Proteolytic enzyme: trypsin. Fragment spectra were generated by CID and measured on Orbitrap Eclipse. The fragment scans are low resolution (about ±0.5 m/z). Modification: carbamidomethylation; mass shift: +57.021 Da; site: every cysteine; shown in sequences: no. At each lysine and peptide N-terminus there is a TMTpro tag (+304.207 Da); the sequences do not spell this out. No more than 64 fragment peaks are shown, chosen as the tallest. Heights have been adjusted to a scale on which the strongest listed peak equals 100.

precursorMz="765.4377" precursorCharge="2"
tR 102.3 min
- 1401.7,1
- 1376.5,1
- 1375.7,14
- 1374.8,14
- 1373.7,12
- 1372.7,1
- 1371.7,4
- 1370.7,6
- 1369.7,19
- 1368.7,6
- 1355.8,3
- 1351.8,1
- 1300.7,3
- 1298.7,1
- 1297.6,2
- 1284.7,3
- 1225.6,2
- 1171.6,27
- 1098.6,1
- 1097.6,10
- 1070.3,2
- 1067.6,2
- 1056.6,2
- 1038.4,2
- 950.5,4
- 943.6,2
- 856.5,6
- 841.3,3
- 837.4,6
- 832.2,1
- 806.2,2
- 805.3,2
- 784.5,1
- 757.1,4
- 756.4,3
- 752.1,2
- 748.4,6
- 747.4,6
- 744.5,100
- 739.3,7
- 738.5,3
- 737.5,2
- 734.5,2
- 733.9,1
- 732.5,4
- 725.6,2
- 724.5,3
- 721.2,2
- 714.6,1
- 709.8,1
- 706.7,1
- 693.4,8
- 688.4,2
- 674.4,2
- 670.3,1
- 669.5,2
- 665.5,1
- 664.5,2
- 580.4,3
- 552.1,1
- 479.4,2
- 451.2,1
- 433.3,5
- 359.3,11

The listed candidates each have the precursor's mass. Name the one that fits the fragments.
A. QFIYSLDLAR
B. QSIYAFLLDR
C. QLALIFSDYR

(A)

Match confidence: confident, 99%
Annotation: 359.3 (y3) | 433.3 (b1) | 580.4 (b2) | 674.4 (y6) | 693.4 (b3) | 756.4 (precursor-H2O(2+)) | 837.4 (y7) | 856.5 (b4) | 943.6 (b5) | 950.5 (y8) | 1056.6 (b6) | 1097.6 (y9) | 1098.6 (y9 iso1) | 1171.6 (b7) | 1284.7 (b8) | 1355.8 (b9)